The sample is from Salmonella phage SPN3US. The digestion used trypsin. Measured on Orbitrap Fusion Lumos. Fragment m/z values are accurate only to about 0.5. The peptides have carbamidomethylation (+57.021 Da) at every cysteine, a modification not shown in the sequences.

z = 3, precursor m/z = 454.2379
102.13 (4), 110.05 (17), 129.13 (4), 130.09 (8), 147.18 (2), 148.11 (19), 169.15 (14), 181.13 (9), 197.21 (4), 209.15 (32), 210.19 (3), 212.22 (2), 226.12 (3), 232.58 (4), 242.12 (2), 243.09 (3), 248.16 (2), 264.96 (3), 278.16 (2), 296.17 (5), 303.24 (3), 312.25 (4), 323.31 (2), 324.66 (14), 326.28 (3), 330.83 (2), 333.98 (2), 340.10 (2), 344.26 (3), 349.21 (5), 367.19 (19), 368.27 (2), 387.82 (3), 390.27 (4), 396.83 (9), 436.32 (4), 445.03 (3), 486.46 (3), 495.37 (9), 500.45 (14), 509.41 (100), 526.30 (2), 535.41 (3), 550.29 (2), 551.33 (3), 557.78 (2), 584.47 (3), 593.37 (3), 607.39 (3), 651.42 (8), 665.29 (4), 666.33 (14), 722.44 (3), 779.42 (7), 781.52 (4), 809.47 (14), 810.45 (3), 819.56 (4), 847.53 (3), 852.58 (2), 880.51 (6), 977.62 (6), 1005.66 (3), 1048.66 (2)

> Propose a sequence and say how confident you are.
HASAPATRPQPVE 0.99

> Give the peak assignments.
110.05 [imm. H] | 130.09 [y1-H2O+] | 148.11 [y1+] | 181.13 [a2+] | 209.15 [b2+] | 296.17 [b3+] | 326.28 [y3-H2O+] | 344.26 [y3+] | 349.21 [b4-H2O+] | 367.19 [b4+] | 368.27 [b4+ M+1] | 396.83 [b8++] | 500.45 [b10-H2O++] | 509.41 [b10++] | 535.41 [b6+] | 551.33 [y5-H2O+] | 557.78 [b11++] | 607.39 [b12++] | 809.47 [y7-NH3+] | 810.45 [y7-NH3+ M+1]

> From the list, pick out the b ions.
b2, b3, b4, b6, b8, b10, b11 and b12.

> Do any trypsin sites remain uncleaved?
Count: 0.

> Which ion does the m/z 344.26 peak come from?
m/z 344.26 is identified as y3+, representing the last 3 residues (PVE), charge 1+.